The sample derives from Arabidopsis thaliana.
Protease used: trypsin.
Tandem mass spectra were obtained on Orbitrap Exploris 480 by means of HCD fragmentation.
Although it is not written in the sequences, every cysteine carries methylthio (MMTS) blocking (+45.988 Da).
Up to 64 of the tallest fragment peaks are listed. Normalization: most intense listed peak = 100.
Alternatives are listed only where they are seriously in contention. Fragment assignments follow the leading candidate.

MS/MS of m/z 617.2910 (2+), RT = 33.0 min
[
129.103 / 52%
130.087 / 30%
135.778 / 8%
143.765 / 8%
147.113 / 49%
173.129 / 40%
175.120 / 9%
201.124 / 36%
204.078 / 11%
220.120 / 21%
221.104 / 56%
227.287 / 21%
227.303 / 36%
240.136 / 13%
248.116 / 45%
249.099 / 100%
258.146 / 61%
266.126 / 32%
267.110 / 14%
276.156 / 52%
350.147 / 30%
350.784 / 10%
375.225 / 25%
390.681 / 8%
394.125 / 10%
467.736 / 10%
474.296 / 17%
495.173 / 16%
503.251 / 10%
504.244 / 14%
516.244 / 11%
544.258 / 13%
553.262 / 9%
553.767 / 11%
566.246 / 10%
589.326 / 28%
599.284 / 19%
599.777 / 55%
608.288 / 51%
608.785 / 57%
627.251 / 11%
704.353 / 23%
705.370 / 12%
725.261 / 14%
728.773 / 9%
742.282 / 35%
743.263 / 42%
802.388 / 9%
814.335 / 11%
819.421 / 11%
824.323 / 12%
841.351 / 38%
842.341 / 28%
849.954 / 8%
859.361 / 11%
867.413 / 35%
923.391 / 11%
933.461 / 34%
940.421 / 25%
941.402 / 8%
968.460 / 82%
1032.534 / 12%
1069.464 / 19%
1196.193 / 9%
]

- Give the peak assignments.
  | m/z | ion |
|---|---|
| 129.103 | y1-H2O |
| 130.087 | y1-NH3 |
| 147.113 | y1 |
| 248.116 | b2-H2O |
| 249.099 | b2-NH3 |
| 258.146 | y2-H2O |
| 266.126 | b2 |
| 276.156 | y2 |
| 350.147 | b3-NH3 |
| 375.225 | y3 |
| 394.125 | int. YDD |
| 474.296 | y4 |
| 495.173 | int. TYDD |
| 544.258 | y9-H2O++ |
| 553.262 | y9++ |
| 553.767 | y9++ isotope |
| 589.326 | y5 |
| 608.288 | precursor-H2O++ |
| 608.785 | precursor-NH3++ |
| 627.251 | b5-H2O |
| 704.353 | y6 |
| 742.282 | b6-H2O |
| 743.263 | b6-NH3 |
| 841.351 | b7-H2O |
| 842.341 | b7-NH3 |
| 859.361 | b7 |
| 867.413 | y7 |
| 940.421 | b8-H2O |
| 941.402 | b8-NH3 |
| 968.460 | y8 |
| 1069.464 | b9-H2O |

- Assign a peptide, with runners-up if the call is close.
  QHTYDDVVEK (prob. 99%)

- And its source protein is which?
  Ubiquitin C-terminal hydrolase 12 (UBP12, Q9FPT1), residues 824 to 833 (not unique: other genes encoding it, 2).

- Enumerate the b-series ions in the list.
  b2 and b7.

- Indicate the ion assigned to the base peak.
  m/z 249.099, ion b2-NH3, the first 2 residues (QH), charge 1+ after loss of ammonia.